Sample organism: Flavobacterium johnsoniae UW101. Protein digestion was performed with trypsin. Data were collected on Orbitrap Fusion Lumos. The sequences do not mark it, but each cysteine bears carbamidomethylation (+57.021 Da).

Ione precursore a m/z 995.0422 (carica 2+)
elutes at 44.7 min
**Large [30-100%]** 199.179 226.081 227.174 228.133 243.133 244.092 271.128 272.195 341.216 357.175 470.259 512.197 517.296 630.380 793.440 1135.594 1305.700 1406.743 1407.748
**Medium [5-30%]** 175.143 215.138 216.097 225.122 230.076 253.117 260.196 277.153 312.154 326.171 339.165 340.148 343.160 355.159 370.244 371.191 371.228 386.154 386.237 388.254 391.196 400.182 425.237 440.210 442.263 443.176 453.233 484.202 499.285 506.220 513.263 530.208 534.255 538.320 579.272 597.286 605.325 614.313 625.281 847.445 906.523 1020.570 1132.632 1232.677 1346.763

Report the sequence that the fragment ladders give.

A neutral mass of 1988.070 Da follows from the precursor at m/z 995.0422 with charge 2+.

y-ion series, C-terminus onward, starting at 19.018 (water plus a proton):
y2 260.196: +241.178 = a gap that fits K + L/I (order open)
y3 388.254: +128.058 = Q
y4 517.296: +129.042 = E
y5 630.380: +113.084 = L/I
y6 793.440: +163.060 = Y
y7 906.523: +113.083 = L/I
y8 1020.570: +114.047 = N
y9 1135.594: +115.024 = D
y11 1305.700: +170.106 = a gap that fits A + V, or G + L/I (order open)
y12 1406.743: +101.043 = T
The gap from the last y ion to the whole peptide (MH+) is 582.33, which corresponds to a gap that this step does not resolve

b series, reading in from the N-terminus, initial value a proton (1.007):
b2 227.174: +226.167 = perhaps L/I + L/I
b3 341.216: +114.042 = N
b4 470.259: +129.043 = E

From b 470.259, y 1406.743 and the neutral mass: 113.08 = L/I

Reading, N- to C-terminus: [226.167 Da]NELT[170.106 Da]DNLYLEQ[241.178 Da] (unresolved stretches are given as masses). Any L could be I.

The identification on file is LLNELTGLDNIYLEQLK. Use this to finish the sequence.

LL accounts for the 226.167 gap (calc. 226.168).
GL accounts for the 170.106 gap (calc. 170.106).
LK accounts for the 241.178 gap (calc. 241.179).
Calculated mass 1988.083 Da; observed 1988.070 Da.

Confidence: secure
Identified fragments:
int(LNE): 357.175
a2: 199.179
y6: 793.440
b2: 227.174
y12 13C: 1407.748
y12: 1406.743
y5: 630.380
y11: 1305.700
y4: 517.296
b3: 341.216
b4: 470.259
y9: 1135.594
y3: 388.254
y4-H2O: 499.285
b4-NH3: 453.233
int(YLEQ): 534.255
int(LEQ): 371.191
a4: 442.263
y3-NH3: 371.228
int(LNE-H2O): 339.165
y2: 260.196
y3-H2O: 370.244
int(LDN): 343.160
y7: 906.523
int(DNIY): 506.220
y8: 1020.570
int(NIY): 391.196
int(GLDN): 400.182